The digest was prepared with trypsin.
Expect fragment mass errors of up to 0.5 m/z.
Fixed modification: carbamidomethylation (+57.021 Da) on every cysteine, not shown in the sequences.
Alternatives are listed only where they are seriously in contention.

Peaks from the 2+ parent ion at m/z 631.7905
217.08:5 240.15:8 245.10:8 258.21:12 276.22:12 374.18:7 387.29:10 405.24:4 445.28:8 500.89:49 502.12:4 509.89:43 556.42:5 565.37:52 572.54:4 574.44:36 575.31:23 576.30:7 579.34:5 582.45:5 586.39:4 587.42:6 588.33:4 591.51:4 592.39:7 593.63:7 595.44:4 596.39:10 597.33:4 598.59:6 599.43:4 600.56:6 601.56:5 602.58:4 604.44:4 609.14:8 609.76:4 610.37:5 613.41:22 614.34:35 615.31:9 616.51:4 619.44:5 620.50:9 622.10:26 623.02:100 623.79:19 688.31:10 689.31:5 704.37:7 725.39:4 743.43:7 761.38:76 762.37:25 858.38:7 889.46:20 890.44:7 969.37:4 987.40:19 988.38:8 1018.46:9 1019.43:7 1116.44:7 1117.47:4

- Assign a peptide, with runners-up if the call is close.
  DEEKGEGIEEK (very strong, 99%)

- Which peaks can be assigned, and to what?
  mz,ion
217.08,a2
245.10,b2
258.21,y2-H2O
276.22,y2
374.18,b3
387.29,y3-H2O
405.24,y3
445.28,y8++
500.89,y9-H2O++
509.89,y9++
565.37,y10-H2O++
574.44,y10++
575.31,y5
576.30,y5 iso1
623.02,p-H2O++
688.31,b6
689.31,b6 iso1
704.37,y6
743.43,y7-H2O
761.38,y7
762.37,y7 iso1
858.38,b8
889.46,y8
890.44,y8 iso1
969.37,b9-H2O
987.40,b9
988.38,b9 iso1
1018.46,y9
1019.43,y9 iso1
1116.44,b10
1117.47,b10 iso1

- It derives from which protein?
  Uncharacterized protein (CGI_10018996, K1RWS4), residues 124 to 134.

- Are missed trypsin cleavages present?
  After K4; 1 in total.

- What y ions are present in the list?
  y2, y3, y5, y6, y7, y8, y9 and y10.

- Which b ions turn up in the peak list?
  b2, b3, b6, b8, b9 and b10.